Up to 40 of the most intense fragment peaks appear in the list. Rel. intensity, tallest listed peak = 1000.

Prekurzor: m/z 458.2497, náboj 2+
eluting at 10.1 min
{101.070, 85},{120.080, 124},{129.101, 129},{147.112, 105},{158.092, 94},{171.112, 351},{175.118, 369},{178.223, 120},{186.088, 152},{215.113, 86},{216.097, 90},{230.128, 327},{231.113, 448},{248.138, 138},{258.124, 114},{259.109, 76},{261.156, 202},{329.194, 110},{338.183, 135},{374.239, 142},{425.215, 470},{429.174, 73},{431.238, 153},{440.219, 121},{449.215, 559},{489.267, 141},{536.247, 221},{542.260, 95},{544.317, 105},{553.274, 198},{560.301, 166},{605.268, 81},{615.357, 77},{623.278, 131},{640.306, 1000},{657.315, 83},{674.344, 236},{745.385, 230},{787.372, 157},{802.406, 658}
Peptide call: LGANADLNK - 99%
PTMs: none
Chemical formula: C38H66N12O14
Precursor mass error: +2.9 ppm
Matched intensity: 32%
Bond coverage: 8 of 8
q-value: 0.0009
Residues whose order the peaks leave open: none
Assignments: y1-H2O (129.101); y1 (147.112); b2 (171.112); y2 (261.156); b4-H2O (338.183); y3 (374.239); y4 (489.267); b6 (542.260); y5 (560.301); y6-NH3 (657.315); y6 (674.344); y7 (745.385); y8 (802.406)

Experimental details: organism=Pyropia haitanensis. Experimental condition: material: thalli; treatment: hydrated (control). Digestion was done with trypsin. Instrument: Orbitrap Fusion Lumos; fragmentation: HCD.